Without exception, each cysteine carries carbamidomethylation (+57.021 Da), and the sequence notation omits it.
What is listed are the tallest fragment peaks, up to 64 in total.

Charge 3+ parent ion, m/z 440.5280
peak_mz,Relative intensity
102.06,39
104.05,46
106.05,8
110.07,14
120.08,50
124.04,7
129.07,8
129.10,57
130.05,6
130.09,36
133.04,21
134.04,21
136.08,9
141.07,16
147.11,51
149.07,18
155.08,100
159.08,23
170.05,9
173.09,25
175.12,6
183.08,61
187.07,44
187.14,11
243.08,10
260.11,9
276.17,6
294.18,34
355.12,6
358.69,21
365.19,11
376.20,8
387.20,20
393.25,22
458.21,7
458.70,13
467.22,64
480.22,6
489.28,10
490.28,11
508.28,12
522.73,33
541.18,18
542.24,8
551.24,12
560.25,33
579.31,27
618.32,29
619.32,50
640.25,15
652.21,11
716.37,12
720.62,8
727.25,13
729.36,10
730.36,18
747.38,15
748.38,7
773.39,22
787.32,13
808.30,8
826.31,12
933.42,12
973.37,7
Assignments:
mz,ion
102.06,a1
110.07,immonium H
120.08,immonium F
129.07,AG internal
129.10,y1-18
130.09,y1-17
133.04,immonium C(cam)
147.11,y1
159.08,GE-28 internal
173.09,a2
183.08,b2-18
187.07,GE internal
276.17,y2-18
294.18,y2
355.12,CGH internal
358.69,y6^2
387.20,y7^2
393.25,y3
458.21,y8-18^2
458.70,y8-17^2
467.22,y8^2
508.28,y4
522.73,y9-18^2
551.24,y10-18^2
560.25,y10^2
579.31,y5
716.37,y6
773.39,y7
933.42,y8
Match: EAGECGHADVFK 99%
Calculated mass: 1318.5612 Da
Backbone bonds with an ion: 9 of 11
Measured neutral mass: 1318.562 Da

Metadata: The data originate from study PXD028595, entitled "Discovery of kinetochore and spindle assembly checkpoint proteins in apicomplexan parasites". The sample derives from Plasmodium berghei anka. Experimental condition: strain: ANKA; extract: immunoprecipitation (on-bead digest). Acquisition was done on Q Exactive HF.